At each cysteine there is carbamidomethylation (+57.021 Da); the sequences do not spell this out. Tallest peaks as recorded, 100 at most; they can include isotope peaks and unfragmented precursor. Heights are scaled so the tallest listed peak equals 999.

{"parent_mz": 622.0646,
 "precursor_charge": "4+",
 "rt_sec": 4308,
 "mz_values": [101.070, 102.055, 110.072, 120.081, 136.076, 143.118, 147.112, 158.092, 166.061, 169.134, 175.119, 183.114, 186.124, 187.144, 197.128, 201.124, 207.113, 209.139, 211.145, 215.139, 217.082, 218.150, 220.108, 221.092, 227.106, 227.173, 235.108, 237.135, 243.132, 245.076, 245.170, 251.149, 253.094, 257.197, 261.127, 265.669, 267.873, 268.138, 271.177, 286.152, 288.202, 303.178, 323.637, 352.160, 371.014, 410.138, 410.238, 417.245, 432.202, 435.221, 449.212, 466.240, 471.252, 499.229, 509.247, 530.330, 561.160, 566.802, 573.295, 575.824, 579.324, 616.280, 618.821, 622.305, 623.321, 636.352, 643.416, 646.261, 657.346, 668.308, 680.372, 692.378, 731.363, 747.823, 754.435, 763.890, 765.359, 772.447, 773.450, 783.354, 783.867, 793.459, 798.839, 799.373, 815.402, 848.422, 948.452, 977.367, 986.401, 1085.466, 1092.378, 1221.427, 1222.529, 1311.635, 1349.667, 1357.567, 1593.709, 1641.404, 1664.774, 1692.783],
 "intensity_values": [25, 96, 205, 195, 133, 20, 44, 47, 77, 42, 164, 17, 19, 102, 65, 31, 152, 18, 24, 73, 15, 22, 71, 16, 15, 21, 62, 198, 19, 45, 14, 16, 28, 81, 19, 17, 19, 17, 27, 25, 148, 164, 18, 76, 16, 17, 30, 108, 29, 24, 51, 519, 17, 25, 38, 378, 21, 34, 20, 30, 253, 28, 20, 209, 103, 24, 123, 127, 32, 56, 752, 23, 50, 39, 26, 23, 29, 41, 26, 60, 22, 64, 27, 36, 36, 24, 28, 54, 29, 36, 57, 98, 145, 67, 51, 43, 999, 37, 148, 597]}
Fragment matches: y1+ +R = 175.119, y3+ +GA = 303.178, y4+ +Y = 466.240, y5+ +I = 579.324, y6+ +T = 680.372, y7+ +L = 793.459, b2+ +VH = 237.135, b3+ +D = 352.160, b4+ +F = 499.229, b5+ +M(+15.99) = 646.261, b5++ = 323.637, b8+ +PEN = 986.401, b9+ +V = 1085.466, b10+ +H = 1222.529, b11++ +I = 668.308, b14+ +SGN = 1593.709, b15+ +V = 1692.783, y1-NH3+ = 158.092, y3-NH3+ = 286.152, y4-NH3+ = 449.212, y11-H2O++ = 566.802, y13-NH3++ = 692.378, a2+ = 209.139, a15+ = 1664.774, internal IS-H2O = 183.114, internal LT-CO = 187.144, internal LT-H2O = 197.128, internal IS = 201.124, internal LT = 215.139, internal YG = 221.092, internal HI = 251.149, internal HD = 253.094, internal DFM(+15.99) = 410.138, internal TIYG = 435.221, imm(E) = 102.055, imm(H) = 110.072, imm(F) = 120.081, imm(Y) = 136.076
Peptide call: VHDFM(+15.99)PENVHISGNVLTIYGAR
Probability correct: 0.99
Not ruled out: none in contention
Precursor error: +2.9 ppm | Share of listed intensity explained: 64% | Protein: Terribly reduced optic lobes, isoform BD (trol, A0ACD4DAU3) | Species: Drosophila melanogaster | Observed mass: 2484.229 Da | Residues whose order the peaks leave open: V1-H2, P6-N8, S12-N14, G20-A21

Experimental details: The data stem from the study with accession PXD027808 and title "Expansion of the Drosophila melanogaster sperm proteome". Derived from Drosophila melanogaster. Conditions of this sample: strain: w1118; material: sperm from seminal vesicles; time: 7 days old; medium: cornmeal medium. The digesting enzyme was trypsin. Recorded on Q Exactive.